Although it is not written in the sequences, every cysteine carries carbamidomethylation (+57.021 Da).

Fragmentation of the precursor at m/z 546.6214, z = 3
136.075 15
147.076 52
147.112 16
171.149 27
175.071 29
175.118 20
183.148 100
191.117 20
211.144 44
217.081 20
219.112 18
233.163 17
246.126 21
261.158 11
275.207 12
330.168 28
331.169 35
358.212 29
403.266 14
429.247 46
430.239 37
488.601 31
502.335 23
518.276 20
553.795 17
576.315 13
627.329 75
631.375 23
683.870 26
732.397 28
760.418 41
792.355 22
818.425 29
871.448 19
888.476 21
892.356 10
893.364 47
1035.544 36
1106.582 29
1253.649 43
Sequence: SSPIFAFQEEVQKK (secure, 99%)
Modified residues: none
Molecular formula: C75H116N18O23
Mass error: -2.3 ppm
Bonds covered: 12 of 13
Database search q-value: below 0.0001
Fragment ions:
136.075 15 unassigned
147.076 52 a2
147.112 16 y1
171.149 27 unassigned
175.071 29 b2
175.118 20 unassigned
183.148 100 PI-CO internal
191.117 20 FA-CO internal
211.144 44 PI internal
217.081 20 unassigned
219.112 18 FA internal
233.163 17 IF-CO internal
246.126 21 unassigned
261.158 11 IF internal
275.207 12 y2
330.168 28 unassigned
331.169 35 unassigned
358.212 29 PIF internal
403.266 14 y3
429.247 46 PIFA internal
430.239 37 unassigned
488.601 31 y12+++
502.335 23 y4
518.276 20 y8++
553.795 17 y9++
576.315 13 PIFAF internal
627.329 75 y10++
631.375 23 y5
683.870 26 y11++
732.397 28 y12++
760.418 41 y6
792.355 22 unassigned
818.425 29 unassigned
871.448 19 y7-NH3
888.476 21 y7
892.356 10 unassigned
893.364 47 unassigned
1035.544 36 y8
1106.582 29 y9
1253.649 43 y10

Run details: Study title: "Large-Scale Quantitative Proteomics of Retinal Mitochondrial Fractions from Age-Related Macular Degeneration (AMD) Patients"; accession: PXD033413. Sample origin: Homo sapiens. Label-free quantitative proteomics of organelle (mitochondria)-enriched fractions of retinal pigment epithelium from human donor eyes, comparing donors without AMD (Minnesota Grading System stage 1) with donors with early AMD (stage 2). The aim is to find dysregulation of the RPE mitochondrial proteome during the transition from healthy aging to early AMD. Recorded for this sample: material: retinal pigment epithelium, organelle-enriched fraction; clinical group: early AMD (Minnesota Grading System stage 2). Cleavage enzyme: trypsin. Instrument: Orbitrap Fusion Lumos.